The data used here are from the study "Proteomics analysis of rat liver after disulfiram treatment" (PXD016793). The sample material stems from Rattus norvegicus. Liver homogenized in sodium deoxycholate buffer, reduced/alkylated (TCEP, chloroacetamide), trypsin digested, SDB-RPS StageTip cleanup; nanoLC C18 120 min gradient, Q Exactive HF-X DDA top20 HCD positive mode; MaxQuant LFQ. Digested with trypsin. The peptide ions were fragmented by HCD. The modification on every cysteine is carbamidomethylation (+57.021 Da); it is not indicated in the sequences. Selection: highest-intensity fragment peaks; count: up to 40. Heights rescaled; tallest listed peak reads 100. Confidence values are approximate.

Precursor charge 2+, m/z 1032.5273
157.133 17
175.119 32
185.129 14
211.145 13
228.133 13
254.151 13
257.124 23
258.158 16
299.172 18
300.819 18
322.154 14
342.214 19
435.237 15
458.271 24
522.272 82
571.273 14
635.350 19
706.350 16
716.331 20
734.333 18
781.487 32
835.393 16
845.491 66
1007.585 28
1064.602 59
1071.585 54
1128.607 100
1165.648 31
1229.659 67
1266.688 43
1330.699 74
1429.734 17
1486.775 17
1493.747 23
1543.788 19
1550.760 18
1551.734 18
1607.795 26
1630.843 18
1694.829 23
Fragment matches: 175.119: y1 +R, 322.154: y2 +M(ox), 435.237: y3 +L, 522.272: y4 +S, 635.350: y5 +I, 845.491: y7 +PL, 1071.585: y9 +PE, 1128.607: y10 +G, 1229.659: y11 +T, 1330.699: y12 +T, 1493.747: y13 +Y, 1550.760: y14 +G, 1607.795: y15 +G, 1694.829: y16 +S, 185.129: b2 +AL, 299.172: b4 +GG, 571.273: b8, 734.333: b9 +Y, 835.393: b10 +T, 258.158: y2-CH4SO, 458.271: y4-CH4SO, 781.487: y7-CH4SO, 1007.585: y9-CH4SO, 1064.602: y10-CH4SO, 1165.648: y11-CH4SO, 1630.843: y16-CH4SO, 716.331: b9-H2O, 157.133: a2, 706.350: a9, 211.145: PL internal, 228.133: LGG internal
Ranked matches:
#1 ALGGASGGYTTGPEPLISLM(ox)R - very high, 99%
PTMs: oxidation on M20
Formula: C89H146N24O30S
Error: +2.1 ppm
Cleavages seen: 16 of 20
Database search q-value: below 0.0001
Residues whose order the peaks leave open: A1-L2, P13-E14, P15-L16